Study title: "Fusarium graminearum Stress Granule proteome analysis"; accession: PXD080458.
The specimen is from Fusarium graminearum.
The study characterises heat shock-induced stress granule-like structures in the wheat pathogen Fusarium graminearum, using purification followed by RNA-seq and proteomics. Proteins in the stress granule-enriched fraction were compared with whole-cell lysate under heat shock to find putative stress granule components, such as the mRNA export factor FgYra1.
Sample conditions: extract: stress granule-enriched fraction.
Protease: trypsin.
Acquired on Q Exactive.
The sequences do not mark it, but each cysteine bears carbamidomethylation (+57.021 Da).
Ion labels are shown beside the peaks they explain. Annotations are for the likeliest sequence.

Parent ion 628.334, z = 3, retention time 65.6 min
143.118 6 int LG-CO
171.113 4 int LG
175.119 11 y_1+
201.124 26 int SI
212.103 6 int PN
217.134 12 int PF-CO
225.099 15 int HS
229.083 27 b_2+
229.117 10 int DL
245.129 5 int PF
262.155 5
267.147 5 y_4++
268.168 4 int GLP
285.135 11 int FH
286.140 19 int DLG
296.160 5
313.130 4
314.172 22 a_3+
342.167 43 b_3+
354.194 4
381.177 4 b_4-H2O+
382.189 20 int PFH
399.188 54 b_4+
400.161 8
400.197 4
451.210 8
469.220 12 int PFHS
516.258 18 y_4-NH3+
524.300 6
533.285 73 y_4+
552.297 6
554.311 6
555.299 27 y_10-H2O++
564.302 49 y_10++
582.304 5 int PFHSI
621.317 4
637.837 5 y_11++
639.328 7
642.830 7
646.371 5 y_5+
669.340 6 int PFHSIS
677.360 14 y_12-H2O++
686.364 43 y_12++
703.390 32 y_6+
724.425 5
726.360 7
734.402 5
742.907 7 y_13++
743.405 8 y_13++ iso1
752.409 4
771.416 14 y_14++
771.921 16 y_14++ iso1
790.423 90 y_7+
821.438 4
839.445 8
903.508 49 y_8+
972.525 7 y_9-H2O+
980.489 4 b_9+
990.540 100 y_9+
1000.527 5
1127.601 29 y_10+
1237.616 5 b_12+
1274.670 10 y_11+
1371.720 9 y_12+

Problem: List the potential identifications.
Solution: [Acetyl]-ADLGLPFHSISGLPNFR
Assignment confidence: 99%

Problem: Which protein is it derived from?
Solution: Tyrosine specific protein phosphatases domain-containing protein (FUG_LOCUS251629, A0A2H3GW77, Gibberella zeae), residues 2 to 18.

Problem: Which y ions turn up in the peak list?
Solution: y1, y4, y5, y6, y7, y8, y9, y10, y11, y12, y13 and y14.

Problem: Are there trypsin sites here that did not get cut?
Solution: None present.